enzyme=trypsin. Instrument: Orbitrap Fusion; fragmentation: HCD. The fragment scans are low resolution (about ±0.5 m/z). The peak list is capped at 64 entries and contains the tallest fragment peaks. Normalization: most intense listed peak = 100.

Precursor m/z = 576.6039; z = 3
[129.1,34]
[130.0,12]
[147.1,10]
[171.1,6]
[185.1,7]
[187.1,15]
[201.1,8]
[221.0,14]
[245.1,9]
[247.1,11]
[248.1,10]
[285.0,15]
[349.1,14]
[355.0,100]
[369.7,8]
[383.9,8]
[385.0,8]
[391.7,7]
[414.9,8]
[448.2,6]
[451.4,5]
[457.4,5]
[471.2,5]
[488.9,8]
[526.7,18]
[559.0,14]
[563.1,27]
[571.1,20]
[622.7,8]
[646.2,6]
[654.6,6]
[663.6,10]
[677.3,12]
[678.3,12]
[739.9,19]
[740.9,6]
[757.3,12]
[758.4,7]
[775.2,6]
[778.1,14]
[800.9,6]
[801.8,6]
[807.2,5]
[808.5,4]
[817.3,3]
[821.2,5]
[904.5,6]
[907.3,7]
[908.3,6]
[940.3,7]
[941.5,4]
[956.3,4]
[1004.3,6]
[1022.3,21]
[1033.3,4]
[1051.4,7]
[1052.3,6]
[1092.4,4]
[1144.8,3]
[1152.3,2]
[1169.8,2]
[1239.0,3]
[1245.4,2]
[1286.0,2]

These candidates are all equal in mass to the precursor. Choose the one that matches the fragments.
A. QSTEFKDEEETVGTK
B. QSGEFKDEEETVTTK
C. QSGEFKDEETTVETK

B fits best.

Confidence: 0.99
Identified fragments: 129.1 [y1-H2O+], 526.7 [y9++], 349.1 [y3+], 757.3 [y13++], 677.3 [b6+], 248.1 [y2+], 147.1 [y1+], 663.6 [y11++], 245.1 [a3+], 385.0 [b4-NH3+], 1051.4 [y9+], 800.9 [y14++], 448.2 [y4+], 807.2 [y7+]